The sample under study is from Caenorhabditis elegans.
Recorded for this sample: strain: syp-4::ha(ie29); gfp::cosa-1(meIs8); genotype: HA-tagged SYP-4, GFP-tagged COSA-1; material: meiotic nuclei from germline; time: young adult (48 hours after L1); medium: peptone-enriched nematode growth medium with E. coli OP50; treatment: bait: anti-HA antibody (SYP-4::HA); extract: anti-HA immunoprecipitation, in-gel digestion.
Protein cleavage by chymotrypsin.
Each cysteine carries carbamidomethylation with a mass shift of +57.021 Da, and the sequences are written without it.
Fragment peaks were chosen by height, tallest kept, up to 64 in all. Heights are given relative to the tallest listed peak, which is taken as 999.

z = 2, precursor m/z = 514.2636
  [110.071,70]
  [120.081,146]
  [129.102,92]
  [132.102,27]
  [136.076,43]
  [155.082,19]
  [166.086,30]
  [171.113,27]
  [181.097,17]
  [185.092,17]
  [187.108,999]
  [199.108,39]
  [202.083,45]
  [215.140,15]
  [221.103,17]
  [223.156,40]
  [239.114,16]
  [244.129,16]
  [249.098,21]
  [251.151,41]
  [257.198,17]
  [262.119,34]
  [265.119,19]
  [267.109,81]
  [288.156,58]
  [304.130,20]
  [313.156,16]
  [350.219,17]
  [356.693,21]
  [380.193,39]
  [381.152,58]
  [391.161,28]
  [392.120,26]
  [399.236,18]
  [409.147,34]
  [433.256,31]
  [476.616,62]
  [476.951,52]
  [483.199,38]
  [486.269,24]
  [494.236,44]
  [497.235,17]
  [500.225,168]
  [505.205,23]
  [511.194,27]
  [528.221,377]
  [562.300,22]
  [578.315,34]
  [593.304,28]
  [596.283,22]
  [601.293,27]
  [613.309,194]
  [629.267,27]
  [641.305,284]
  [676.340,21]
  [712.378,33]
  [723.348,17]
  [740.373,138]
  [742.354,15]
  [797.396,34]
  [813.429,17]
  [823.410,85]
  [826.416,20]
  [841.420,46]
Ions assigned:
- 187.108: y2
- 288.156: y3
- 262.119: b2
- 391.161: b3
- 528.221: b4
- 641.305: b5
- 740.373: b6
- 841.420: b7
- 511.194: b4-NH3
- 723.348: b6-NH3
- 823.410: b7-H2O
- 500.225: a4
- 613.309: a5
- 712.378: a6
- 813.429: a7
- 171.113: int(TP-CO)
- 181.097: int(TP-H2O)
- 199.108: int(TP)
- 223.156: int(HI-CO)
- 239.114: int(EH-CO)
- 249.098: int(EH-H2O)
- 251.151: int(HI)
- 267.109: int(EH)
- 350.219: int(HIV)
- 380.193: int(EHI)
- 381.152: int(NEH)
- 494.236: int(NEHI)
- 110.071: Imm-H
- 120.081: Imm-F
Likeliest peptide: FNEHIVTPA (prob. 99%)
Mods: none
Elemental formula: C47H70N12O14
Theoretical neutral mass: 1026.5134 Da
Backbone bonds with an ion: 6 of 8
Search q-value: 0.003
Organism: Caenorhabditis elegans